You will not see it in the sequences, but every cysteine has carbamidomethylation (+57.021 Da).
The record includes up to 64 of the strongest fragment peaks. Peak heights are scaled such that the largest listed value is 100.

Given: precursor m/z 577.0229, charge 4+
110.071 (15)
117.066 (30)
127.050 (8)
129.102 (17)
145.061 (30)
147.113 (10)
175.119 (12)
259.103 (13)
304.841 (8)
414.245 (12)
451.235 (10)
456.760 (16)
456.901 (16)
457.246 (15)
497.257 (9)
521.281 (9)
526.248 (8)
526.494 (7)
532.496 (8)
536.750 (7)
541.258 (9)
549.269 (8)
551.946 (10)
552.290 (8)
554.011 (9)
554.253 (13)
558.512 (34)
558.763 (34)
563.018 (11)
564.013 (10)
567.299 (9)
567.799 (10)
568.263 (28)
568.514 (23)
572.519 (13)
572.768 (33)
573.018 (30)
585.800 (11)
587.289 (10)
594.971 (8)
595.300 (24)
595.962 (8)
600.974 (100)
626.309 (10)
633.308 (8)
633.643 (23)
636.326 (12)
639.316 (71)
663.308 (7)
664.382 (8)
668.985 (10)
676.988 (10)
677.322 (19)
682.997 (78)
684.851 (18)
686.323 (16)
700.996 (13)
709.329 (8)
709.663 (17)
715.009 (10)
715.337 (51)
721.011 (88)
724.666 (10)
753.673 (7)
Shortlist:
- GSNMDFREPTEEERAQRPR (prob. 99%)
Chemical formula: C93H149N33O34S | Monoisotopic mass: 2304.0665 Da | Explained intensity: 50% | Backbone bonds with an ion: 11 of 18 | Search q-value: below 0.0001 | Residues the ladder does not order: G1-S2, R7-E8, E13-P18
Peak assignments:
175.119  y1
456.760  y7++
304.841  y7+++
521.281  y8++
585.800  y9++
636.326  y10++
684.851  y11++
456.901  y11+++
551.946  y13+++
600.974  y14+++
639.316  y15+++
682.997  y16+++
721.011  y17+++
145.061  b2
259.103  b3
127.050  b2-H2O
117.066  a2
572.519  precursor-H2O++++
572.768  precursor-NH3++++
573.018  precursor-NH3++++ 13C

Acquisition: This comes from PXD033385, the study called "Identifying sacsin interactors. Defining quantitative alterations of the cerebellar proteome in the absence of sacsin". The study's record names Homo sapiens and Mus musculus. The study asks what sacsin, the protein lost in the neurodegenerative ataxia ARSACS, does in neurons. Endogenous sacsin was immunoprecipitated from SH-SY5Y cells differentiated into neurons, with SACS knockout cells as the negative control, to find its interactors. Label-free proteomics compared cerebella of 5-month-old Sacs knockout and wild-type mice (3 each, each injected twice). Conditions of this sample: strain: C57BL/6; material: cerebellum; genotype: wild type; extract: whole tissue lysate (8 M urea); method: Orbitrap Exploris 480. The digest was prepared with trypsin. Fragmented using HCD.